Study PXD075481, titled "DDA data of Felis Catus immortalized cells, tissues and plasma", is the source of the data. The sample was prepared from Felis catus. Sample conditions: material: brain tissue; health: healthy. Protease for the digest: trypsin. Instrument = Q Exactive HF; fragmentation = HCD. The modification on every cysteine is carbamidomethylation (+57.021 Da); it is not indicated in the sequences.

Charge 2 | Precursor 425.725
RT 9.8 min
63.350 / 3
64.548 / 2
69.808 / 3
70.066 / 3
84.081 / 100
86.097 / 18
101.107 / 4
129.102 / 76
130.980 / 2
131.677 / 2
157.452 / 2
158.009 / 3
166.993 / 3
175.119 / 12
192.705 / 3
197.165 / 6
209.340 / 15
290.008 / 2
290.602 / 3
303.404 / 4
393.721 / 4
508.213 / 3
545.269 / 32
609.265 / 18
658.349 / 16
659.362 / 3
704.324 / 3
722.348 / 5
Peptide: KLTGM(+15.99)ER - almost certain, 99%
Modified residues: oxidation on M5 | Intensity explained: 59% | Bonds covered: 4 of 6 | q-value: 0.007 | Organism: Felis catus | Residues the ladder does not order: G4-E6
Identified fragments: {"imm(K-NH3)": 84.08, "imm(L/I)": 86.10, "a1+": 101.11, "y1+": 175.12, "y4+": 508.21, "y5-CH4SO+": 545.27, "y5+": 609.27, "y6-CH4SO+": 658.35, "y6+": 722.35}